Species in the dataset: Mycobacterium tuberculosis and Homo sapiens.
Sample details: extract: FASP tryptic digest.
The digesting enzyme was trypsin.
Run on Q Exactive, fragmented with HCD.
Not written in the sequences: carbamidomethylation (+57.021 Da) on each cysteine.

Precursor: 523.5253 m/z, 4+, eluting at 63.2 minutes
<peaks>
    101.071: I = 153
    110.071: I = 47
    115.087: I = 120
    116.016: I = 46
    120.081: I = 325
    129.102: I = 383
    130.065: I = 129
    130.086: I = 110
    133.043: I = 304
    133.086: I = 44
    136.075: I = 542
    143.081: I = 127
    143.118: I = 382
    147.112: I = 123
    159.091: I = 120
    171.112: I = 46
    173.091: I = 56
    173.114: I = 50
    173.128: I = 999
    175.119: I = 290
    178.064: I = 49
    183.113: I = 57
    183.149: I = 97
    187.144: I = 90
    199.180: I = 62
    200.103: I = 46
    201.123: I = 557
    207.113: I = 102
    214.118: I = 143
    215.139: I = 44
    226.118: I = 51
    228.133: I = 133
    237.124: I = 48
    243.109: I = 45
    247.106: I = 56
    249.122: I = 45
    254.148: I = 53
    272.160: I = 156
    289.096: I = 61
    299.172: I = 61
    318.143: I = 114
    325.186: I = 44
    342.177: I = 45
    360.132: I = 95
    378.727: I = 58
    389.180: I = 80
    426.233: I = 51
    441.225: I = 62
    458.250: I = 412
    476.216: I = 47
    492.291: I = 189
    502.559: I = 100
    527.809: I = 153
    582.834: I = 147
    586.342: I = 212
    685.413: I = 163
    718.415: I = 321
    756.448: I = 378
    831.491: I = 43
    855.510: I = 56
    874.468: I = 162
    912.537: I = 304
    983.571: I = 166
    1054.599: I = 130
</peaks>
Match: SLAAYTAACQAAGVAVKPWR [very strong]
Theoretical neutral mass: 2090.0731 Da; Error: -0.5 ppm; Share of listed intensity explained: 68%; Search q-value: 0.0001; Taxon: Homo sapiens; Order not fixed by the main ion series: S1-L2, A4-Q10, P18-W19
Annotated peaks:
<peaks>
    101.071: I = 153 [immonium Q]
    110.071: I = 47 [?]
    115.087: I = 120 [internal-AA-CO]
    116.016: I = 46 [?]
    120.081: I = 325 [?]
    129.102: I = 383 [?]
    130.065: I = 129 [?]
    130.086: I = 110 [?]
    133.043: I = 304 [immonium C(cam)]
    133.086: I = 44 [?]
    136.075: I = 542 [immonium Y]
    143.081: I = 127 [internal-AA]
    143.118: I = 382 [internal-VA-CO]
    147.112: I = 123 [?]
    159.091: I = 120 [immonium W]
    171.112: I = 46 [internal-VA]
    173.091: I = 56 [internal-TA]
    173.114: I = 50 [?]
    173.128: I = 999 [a2]
    175.119: I = 290 [y1]
    178.064: I = 49 [?]
    183.113: I = 57 [b2-H2O]
    183.149: I = 97 [?]
    187.144: I = 90 [?]
    199.180: I = 62 [?]
    200.103: I = 46 [internal-QA]
    201.123: I = 557 [b2]
    207.113: I = 102 [?]
    214.118: I = 143 [?]
    215.139: I = 44 [?]
    226.118: I = 51 [?]
    228.133: I = 133 [internal-AGV]
    237.124: I = 48 [?]
    243.109: I = 45 [?]
    247.106: I = 56 [?]
    249.122: I = 45 [?]
    254.148: I = 53 [b3-H2O]
    272.160: I = 156 [b3]
    289.096: I = 61 [internal-CQ]
    299.172: I = 61 [internal-AAGV]
    318.143: I = 114 [?]
    325.186: I = 44 [b4-H2O]
    342.177: I = 45 [?]
    360.132: I = 95 [internal-ACQ]
    378.727: I = 58 [y6++]
    389.180: I = 80 [?]
    426.233: I = 51 [?]
    441.225: I = 62 [y3-NH3]
    458.250: I = 412 [y3]
    476.216: I = 47 [?]
    492.291: I = 189 [y9++]
    502.559: I = 100 [?]
    527.809: I = 153 [y10++]
    582.834: I = 147 [?]
    586.342: I = 212 [y4]
    685.413: I = 163 [y5]
    718.415: I = 321 [?]
    756.448: I = 378 [y6]
    831.491: I = 43 [?]
    855.510: I = 56 [y7]
    874.468: I = 162 [?]
    912.537: I = 304 [y8]
    983.571: I = 166 [y9]
    1054.599: I = 130 [y10]
</peaks>